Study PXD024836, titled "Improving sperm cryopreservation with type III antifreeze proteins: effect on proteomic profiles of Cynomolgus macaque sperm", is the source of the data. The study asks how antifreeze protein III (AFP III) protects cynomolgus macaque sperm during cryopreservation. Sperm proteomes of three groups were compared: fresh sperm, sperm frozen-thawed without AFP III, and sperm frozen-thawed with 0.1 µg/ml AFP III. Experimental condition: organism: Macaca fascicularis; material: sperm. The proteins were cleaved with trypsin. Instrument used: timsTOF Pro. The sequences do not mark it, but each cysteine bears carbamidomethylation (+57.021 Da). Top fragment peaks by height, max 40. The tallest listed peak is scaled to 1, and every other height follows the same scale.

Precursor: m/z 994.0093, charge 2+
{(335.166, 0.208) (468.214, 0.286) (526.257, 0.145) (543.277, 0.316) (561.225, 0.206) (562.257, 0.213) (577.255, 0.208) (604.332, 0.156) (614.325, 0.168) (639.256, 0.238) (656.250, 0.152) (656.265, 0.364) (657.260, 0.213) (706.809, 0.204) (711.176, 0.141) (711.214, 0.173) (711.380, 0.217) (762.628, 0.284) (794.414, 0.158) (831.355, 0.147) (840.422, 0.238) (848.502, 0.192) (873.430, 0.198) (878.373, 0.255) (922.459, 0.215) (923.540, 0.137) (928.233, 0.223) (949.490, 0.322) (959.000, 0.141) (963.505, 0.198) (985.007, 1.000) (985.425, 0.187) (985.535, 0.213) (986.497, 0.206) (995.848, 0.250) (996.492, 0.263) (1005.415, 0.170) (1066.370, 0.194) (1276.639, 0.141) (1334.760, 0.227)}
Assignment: EPEHYPLPTVLPPLCPK (prob. 0.90)
Monoisotopic mass: 1986.0285 Da
Bonds covered: 4 of 16
Measured neutral mass: 1986.004 Da
Order not fixed by the main ion series: E1-Y5, P6-T9, V10-L11, P13-K17
Fragment assignments:
614.325 y_5
656.265 b_5
711.380 y_6
923.540 y_8
985.007 parent-18(2+)
1276.639 b_11